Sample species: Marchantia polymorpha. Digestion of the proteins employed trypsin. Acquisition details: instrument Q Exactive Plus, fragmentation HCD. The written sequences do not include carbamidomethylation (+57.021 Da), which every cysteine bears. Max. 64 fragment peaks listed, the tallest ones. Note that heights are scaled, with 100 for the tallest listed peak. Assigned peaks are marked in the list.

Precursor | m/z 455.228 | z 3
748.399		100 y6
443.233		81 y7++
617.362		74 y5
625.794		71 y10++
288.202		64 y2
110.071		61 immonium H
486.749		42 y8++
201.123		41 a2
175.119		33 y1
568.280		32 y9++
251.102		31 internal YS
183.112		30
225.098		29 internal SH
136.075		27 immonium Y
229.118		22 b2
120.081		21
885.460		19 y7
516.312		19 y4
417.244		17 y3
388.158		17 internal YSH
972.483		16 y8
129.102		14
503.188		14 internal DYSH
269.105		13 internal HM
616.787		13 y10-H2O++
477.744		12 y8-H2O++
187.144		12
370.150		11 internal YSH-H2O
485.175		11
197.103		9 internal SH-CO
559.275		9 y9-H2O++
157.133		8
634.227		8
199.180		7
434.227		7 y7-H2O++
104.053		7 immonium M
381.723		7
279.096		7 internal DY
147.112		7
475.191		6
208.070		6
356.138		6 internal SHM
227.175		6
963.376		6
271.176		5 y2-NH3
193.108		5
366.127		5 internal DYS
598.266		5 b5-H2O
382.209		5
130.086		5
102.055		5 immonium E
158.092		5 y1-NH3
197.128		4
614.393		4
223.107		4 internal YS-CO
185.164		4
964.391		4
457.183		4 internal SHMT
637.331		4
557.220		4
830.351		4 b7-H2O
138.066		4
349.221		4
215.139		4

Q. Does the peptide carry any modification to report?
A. Nope.

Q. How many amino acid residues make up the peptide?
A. Number of residues: 11.

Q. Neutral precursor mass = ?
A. 1362.662 Da; that is (m/z − 1.00728) times 3.

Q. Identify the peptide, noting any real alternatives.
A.
1) LDYSHMTVELR: 99%

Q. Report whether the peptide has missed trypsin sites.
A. Missed sites: 0.

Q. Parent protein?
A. Uncharacterized protein (AXG93_1200s1620, A0A176WJA1), residues 54 to 64 (shared; other genes: 1).

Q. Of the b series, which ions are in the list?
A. b2.

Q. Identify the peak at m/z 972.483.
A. The peak at m/z 972.483 belongs to y8, i.e. the last 8 residues (SHMTVELR), charge 1+.